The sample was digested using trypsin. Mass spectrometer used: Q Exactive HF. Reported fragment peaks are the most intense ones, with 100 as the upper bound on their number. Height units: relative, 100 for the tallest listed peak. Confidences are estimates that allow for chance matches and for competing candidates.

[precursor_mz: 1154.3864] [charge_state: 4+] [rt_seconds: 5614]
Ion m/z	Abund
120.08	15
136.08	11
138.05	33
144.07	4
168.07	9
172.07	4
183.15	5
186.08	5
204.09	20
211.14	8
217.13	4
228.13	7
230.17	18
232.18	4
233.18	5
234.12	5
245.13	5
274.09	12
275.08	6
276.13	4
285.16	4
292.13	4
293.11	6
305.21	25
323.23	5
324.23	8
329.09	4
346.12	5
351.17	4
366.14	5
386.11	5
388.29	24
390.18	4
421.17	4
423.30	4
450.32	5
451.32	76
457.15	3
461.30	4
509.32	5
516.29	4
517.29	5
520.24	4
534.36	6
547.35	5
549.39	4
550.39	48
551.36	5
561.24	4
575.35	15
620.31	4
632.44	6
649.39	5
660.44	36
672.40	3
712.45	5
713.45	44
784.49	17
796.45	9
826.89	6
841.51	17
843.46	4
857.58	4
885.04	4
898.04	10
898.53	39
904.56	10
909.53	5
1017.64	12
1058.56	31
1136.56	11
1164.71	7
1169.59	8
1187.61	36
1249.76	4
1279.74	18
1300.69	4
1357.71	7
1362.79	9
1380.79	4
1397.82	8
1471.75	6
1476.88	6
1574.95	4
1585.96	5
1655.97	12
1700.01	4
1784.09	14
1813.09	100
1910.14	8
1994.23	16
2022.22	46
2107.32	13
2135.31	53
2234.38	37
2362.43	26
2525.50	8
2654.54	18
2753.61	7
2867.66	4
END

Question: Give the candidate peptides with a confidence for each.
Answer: LNK(tmtpro)PFLFDTK(tmtpro)PLIVQYEVNFQNGIEC(cam)GGAYVK(tmtpro), secure

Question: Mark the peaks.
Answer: imm. F (120.08); imm. Y (136.08); int(NG) (172.07); int(PL-CO) (183.15); int(PL) (211.14); int(PF-CO) (217.13); b2 (228.13); int(PF) (245.13); int(C(cam)GG) (275.08); int(FQ) (276.13); int(NGI) (285.16); int(QY) (292.13); int(YE) (293.11); cleaved tag (305.21); int(PLI) (324.23); int(C(cam)GGA) (346.12); int(NFQ) (390.18); int(QYE) (421.17); int(PLIV) (423.30); y1 (451.32); b6^2 (509.32); int(VQYE) (520.24); int(TK(tmtpro)) (534.36); int(NK(tmtpro)) (547.35); y2 (550.39); int(PLIVQ) (551.36); int(PFLFD) (620.31); a3 (632.44); int(DTK(tmtpro)) (649.39); b3 (660.44); y3 (713.45); y4 (784.49); int(FDTK(tmtpro)) (796.45); y5 (841.51); b10-H2O^2 (898.04); y6 (898.53); b5 (904.56); b6 (1017.64); y7 (1058.56); b7 (1164.71); y8-H2O (1169.59); y8 (1187.61); b8 (1279.74); y9 (1300.69); y10 (1357.71); b9 (1380.79); y11 (1471.75); b10 (1813.09); b11 (1910.14)

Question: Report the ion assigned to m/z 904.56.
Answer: m/z 904.56, ion b5, the first 5 residues (LNKPF), charge 1+.